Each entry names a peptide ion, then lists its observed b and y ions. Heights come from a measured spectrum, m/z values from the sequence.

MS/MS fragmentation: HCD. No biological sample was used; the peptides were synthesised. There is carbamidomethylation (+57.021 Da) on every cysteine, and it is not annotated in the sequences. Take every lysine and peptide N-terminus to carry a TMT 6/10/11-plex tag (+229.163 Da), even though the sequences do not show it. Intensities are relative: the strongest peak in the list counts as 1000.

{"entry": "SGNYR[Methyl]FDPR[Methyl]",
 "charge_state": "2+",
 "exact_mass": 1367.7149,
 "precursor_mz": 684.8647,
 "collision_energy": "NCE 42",
 "MZ": [189.135, 286.187, 317.202, 374.224, 488.267, 542.275, 651.330, 821.447, 968.515, 1083.542],
 "h": [370, 1000, 30, 20, 70, 60, 50, 10, 20, 140],
 "ann": ["y1", "y2", "b1", "b2", "b3", "b7(2+)", "b4", "b5", "b6", "b7"]}

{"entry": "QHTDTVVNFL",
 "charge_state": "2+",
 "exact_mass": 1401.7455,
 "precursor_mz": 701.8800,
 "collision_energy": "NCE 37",
 "MZ": [132.102, 279.170, 358.229, 393.213, 406.709, 456.243, 492.282, 495.288, 505.777, 562.799, 596.335, 636.333, 711.362, 812.410, 911.478, 1010.547, 1124.590],
 "h": [12, 162, 112, 50, 1000, 350, 25, 150, 88, 50, 50, 25, 162, 162, 137, 62, 38],
 "ann": ["y1", "y2", "b1", "y3", "b5(2+)", "b6(2+)", "y4", "b2", "b7(2+)", "b8(2+)", "b3", "b9(2+)", "b4", "b5", "b6", "b7", "b8"]}

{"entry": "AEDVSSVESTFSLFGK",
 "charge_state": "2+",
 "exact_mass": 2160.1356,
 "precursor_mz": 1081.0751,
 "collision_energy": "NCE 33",
 "MZ": [301.207, 376.276, 430.250, 433.297, 545.277, 580.366, 644.345, 693.450, 731.377, 780.482, 818.409, 917.478, 927.550, 1028.598, 1046.520, 1115.630, 1133.552, 1234.600, 1244.672, 1343.741, 1381.668, 1430.773, 1468.700, 1517.805, 1581.785, 1616.873],
 "h": [170, 210, 210, 490, 1000, 410, 290, 140, 190, 220, 180, 160, 120, 80, 180, 160, 60, 30, 130, 30, 30, 40, 30, 70, 10, 50],
 "ann": ["b1", "y1", "b2", "y2", "b3", "y3", "b4", "y4", "b5", "y5", "b6", "b7", "y6", "y7", "b8", "y8", "b9", "b10", "y9", "y10", "b11", "y11", "b12", "y12", "b13", "y13"]}

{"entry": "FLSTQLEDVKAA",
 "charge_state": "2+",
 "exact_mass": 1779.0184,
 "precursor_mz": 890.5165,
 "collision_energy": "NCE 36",
 "MZ": [377.239, 490.323, 518.350, 577.355, 617.418, 678.402, 732.445, 806.461, 810.474, 861.488, 919.545, 974.572, 1048.588, 1102.631, 1163.615, 1203.678, 1262.683, 1290.710, 1403.794],
 "h": [1000, 560, 450, 340, 650, 150, 180, 230, 60, 140, 100, 80, 60, 40, 190, 40, 40, 50, 20],
 "ann": ["b1", "b2", "y3", "b3", "y4", "b4", "y5", "b5", "b10(2+)", "y6", "b6", "y7", "b7", "y8", "b8", "y9", "b9", "y10", "y11"]}

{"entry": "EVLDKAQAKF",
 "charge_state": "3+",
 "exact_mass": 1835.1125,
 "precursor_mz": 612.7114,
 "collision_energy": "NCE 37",
 "MZ": [166.086, 359.213, 458.281, 522.329, 523.344, 557.847, 571.365, 575.871, 594.381, 621.877, 633.385, 657.395, 686.392, 689.927, 722.440, 739.461, 793.477, 1265.762],
 "h": [83, 389, 250, 111, 194, 139, 139, 1000, 278, 306, 167, 139, 778, 250, 222, 306, 222, 28],
 "ann": ["y1", "b1", "b2", "b5(2+)", "y2", "b6(2+)", "b3", "y6(2+)", "y3", "b7(2+)", "y7(2+)", "b8(2+)", "b4", "y8(2+)", "y4", "y9(2+)", "y5", "y7"]}

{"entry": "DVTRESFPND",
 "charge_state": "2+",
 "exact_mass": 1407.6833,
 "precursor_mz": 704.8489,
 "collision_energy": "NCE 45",
 "MZ": [134.045, 248.088, 345.140, 345.197, 415.732, 444.266, 459.248, 492.209, 532.782, 545.313, 581.309, 638.330, 701.414, 830.457, 917.489, 965.432, 1064.501],
 "h": [30, 470, 810, 1000, 130, 630, 170, 70, 60, 450, 40, 40, 30, 30, 40, 30, 200],
 "ann": ["y1", "y2", "y3", "b1", "b5(2+)", "b2", "b6(2+)", "y4", "b7(2+)", "b3", "b8(2+)", "b9(2+)", "b4", "b5", "b6", "y8", "y9"]}